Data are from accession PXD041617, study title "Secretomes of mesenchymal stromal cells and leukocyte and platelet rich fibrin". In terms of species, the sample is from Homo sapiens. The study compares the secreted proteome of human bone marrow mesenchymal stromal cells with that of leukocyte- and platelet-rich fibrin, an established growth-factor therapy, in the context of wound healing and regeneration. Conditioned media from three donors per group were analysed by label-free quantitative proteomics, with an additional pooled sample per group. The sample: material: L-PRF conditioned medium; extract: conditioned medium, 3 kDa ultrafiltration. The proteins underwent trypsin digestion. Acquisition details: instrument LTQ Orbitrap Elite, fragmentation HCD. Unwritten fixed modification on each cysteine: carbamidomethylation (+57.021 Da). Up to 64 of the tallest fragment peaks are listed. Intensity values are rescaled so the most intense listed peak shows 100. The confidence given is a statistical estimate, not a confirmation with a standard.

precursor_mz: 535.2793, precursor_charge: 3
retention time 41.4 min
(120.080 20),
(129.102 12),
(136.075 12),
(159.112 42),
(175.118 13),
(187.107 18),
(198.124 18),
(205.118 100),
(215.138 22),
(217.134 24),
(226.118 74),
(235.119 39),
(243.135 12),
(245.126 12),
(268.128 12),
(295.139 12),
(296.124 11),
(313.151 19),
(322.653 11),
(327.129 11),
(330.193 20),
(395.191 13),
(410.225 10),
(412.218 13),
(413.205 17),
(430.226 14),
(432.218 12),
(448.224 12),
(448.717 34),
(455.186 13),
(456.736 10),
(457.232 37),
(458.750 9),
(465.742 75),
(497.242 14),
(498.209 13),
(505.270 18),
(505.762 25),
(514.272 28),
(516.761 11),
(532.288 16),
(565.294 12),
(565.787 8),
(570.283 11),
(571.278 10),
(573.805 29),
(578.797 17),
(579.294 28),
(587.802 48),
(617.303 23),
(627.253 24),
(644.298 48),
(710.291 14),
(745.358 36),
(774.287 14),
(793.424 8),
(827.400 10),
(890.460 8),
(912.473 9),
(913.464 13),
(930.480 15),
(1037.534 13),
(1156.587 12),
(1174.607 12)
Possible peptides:
1) HPLKPDNQPFPQSV [leaning, 80%]
Neutral mass: 1602.816 Da
Peaks accounted for:
y2: 205.118
b8^2: 465.742
internal QP: 226.118
b10^2: 587.802
b2: 235.119
b8-17^2: 457.232
b10-17^2: 579.294
b9^2: 514.272
b9-17^2: 505.762
internal PF-28: 217.134
b3-18: 330.193
F immonium: 120.080
internal PQS: 313.151
b9-18^2: 505.270
y2-18: 187.107
internal QP-28: 198.124
y4-17: 413.205
b10-18^2: 578.797
b8: 930.480
y4: 430.226
internal PDNQ: 455.186
y4-18: 412.218
b10: 1174.607
internal PQS-18: 295.139
b10-18: 1156.587
internal PF: 245.126
internal PDN: 327.129
b8-18^2: 456.736
b8-18: 912.473